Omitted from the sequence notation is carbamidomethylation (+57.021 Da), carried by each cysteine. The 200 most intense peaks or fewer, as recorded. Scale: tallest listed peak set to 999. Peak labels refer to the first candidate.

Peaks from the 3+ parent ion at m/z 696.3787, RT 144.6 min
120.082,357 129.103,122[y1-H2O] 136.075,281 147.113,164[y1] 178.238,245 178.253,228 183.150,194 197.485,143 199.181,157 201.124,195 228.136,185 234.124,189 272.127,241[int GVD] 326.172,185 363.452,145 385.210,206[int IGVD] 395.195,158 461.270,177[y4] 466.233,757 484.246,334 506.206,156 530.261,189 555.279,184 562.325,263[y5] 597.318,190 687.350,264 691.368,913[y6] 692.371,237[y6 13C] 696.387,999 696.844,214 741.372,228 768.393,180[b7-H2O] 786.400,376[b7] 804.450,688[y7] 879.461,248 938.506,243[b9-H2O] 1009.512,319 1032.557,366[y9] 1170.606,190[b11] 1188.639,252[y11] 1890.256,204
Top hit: SQLQTEVIGVDLIETVQSK 0.98
Modifications: none
Share of listed intensity explained: 40%
Backbone bonds with an ion: 9 of 18
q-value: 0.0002
Source protein: VWFA domain-containing protein (CELE_R193.2, Q9N5F6)
Precursor neutral mass: 2086.114 Da

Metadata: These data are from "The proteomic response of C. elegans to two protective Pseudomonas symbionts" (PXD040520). This sample is of Caenorhabditis elegans origin. About 1,500 worms per replicate were lysed with SDS/guanidinium buffer, sonicated with glass beads, reduced, alkylated and digested by SP3. Label-free DDA HCD nanoLC-MS/MS used a 2 h gradient on a 50 cm C18 column with an Orbitrap Fusion Lumos. Digest: trypsin. Mass spectrometer Orbitrap Fusion Lumos, fragmentation HCD.